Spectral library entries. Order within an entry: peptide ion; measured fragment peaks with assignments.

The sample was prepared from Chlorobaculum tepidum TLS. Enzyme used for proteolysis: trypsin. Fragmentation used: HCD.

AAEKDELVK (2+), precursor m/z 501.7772
191.118 <428> 240.134 <386>[int EK-H2O] 245.076 <207>[int DE] 246.181 <405>[y2] 258.145 <149>[int EK] 345.188 <131>
355.162 <160> 358.161 <310>[int DEL] 363.199 <134> 366.219 <203>[y6²⁺] 373.182 <469> 390.210 <177>
421.734 <649>[y7-H2O²⁺] 430.739 <223>[y7²⁺] 465.707 <153> 466.258 <792>[y8²⁺] 473.247 <999> 486.256 <189>[int KDEL]
488.308 <256>[y4] 510.267 <144> 515.246 <298>[b5] 546.299 <295> 547.302 <359> 557.330 <142>
585.323 <183>[y5-H2O] 597.289 <148> 603.335 <718>[y5] 644.288 <549>[b6] 719.336 <311> 729.378 <164>[a7]
731.429 <855>[y6] 757.373 <549>[b7] 774.393 <149> 783.339 <188> 802.467 <167> 842.464 <204>[y7-H2O]
856.439 <213>[b8] 860.471 <708>[y7] 889.500 <236> 931.508 <165>[y8]
Certainty: confident, 99%

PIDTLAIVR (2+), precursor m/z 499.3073
183.113 <93> 183.149 <663>[a2] 185.164 <114> 187.144 <47> 199.180 <67> 200.139 <58>
201.123 <401>[int ID-CO] 211.144 <144>[b2] 215.102 <52> 217.082 <149>[int DT] 225.123 <52> 229.118 <138>[int ID]
286.139 <75> 326.171 <86>[b3] 330.166 <119>[int IDT] 331.197 <65> 375.236 <81> 387.272 <56>[y3]
401.204 <47>[int DTLA] 458.308 <159>[y4] 470.235 <96> 490.302 <58>[p-H2O²⁺] 504.278 <109> 505.279 <144>
540.310 <69> 571.392 <82>[y5] 616.376 <95> 620.307 <111> 667.386 <49> 672.440 <319>[y6]
687.379 <49> 691.360 <79> 767.376 <175> 768.378 <327> 769.460 <65>[y7-H2O] 787.467 <999>[y7]
802.404 <95> 897.421 <201> 900.550 <389>[y8] 939.465 <125>
Certainty: confident, 99%

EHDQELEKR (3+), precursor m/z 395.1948
181.060 <106> 197.128 <97> 207.626 <83>[y3-H2O²⁺] 221.103 <284> 240.134 <108> 244.093 <80>[int DQ]
249.098 <398>[b2-H2O] 253.094 <133>[int HD] 254.124 <100> 256.598 <84> 267.109 <172>[b2] 271.152 <86>
273.173 <115>[y4²⁺] 288.203 <325> 303.214 <526>[y2] 352.181 <132>[y8³⁺] 354.201 <119> 360.575 <96>
362.714 <999> 363.142 <78> 364.126 <320>[b3-H2O] 381.151 <211>[int HDQ] 382.135 <100>[b3] 390.094 <111>
393.212 <125>[y6-NH3²⁺] 414.247 <135>[y3-H2O] 432.256 <627>[y3] 439.279 <87> 492.182 <185>[b4-H2O] 510.195 <141>[b4]
512.319 <162> 545.341 <225>[y4] 568.321 <125> 604.198 <107> 621.226 <110>[b5-H2O] 674.384 <133>[y5]
681.449 <81> 999.729 <90> 1001.439 <79> 1001.561 <94>
Certainty: confident, 99%

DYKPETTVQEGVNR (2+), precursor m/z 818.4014
210.358 <33> 214.154 <43> 227.103 <38>[int PE] 240.134 <77> 248.863 <39> 251.102 <100>[a2]
253.093 <70> 261.988 <37> 263.537 <30> 292.166 <40>[int YK] 352.161 <40> 360.926 <36>
442.289 <34> 445.252 <64>[y4] 574.298 <37>[y5] 615.310 <48>[y11²⁺] 679.356 <83>[y12²⁺] 702.354 <80>[y6]
754.415 <52> 764.246 <38> 786.378 <45> 801.426 <42>[y7] 902.472 <71>[y8] 1002.590 <46>
1003.517 <167>[y9] 1065.525 <50> 1114.546 <42>[y10-H2O] 1161.582 <40> 1172.857 <47> 1212.588 <87>[y11-NH3]
1229.611 <999>[y11]
Certainty: confident, 99%